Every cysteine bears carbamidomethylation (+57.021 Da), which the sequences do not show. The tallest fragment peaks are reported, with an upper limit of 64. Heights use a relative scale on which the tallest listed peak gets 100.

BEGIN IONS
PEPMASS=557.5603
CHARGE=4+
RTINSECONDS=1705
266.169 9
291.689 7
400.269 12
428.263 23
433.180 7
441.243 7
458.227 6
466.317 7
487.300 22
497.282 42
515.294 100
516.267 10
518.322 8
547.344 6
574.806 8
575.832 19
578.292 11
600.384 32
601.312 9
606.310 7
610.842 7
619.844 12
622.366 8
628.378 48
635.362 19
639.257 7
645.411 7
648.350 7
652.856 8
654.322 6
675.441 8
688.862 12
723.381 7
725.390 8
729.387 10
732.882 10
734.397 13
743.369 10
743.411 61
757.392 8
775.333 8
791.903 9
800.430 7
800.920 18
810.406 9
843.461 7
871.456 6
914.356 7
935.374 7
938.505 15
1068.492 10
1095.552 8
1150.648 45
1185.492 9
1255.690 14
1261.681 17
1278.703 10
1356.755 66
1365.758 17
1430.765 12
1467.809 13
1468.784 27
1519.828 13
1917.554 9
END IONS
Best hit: VRTASLDQSTQDLHKKVIST
Confidence: very likely, 90%
Alternative assignments: none close
Mods: none | Formula: C94H163N29O33 | Calculated mass: 2226.1968 Da | Intensity explained: 56% | Peptide ends: one end was not made by the enzyme | Order not fixed by the main ion series: V1-A4, T10-H14, K16-T20
Labelled peaks:
a4	400.269
b4	428.263
TQDL internal	458.227
a5	487.300
b5-H2O	497.282
b5	515.294
y5	547.344
y10-H2O²⁺	575.832
a6	600.384
b6	628.378
y11²⁺	635.362
y6	675.441
b7-H2O	725.390
y13-NH3²⁺	734.397
b7	743.411
y14-NH3²⁺	791.903
y14²⁺	800.430
b8	871.456
y10-H2O	1150.648
y12	1356.755

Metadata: The sample derives from Arabidopsis thaliana. The proteins were cleaved with chymotrypsin.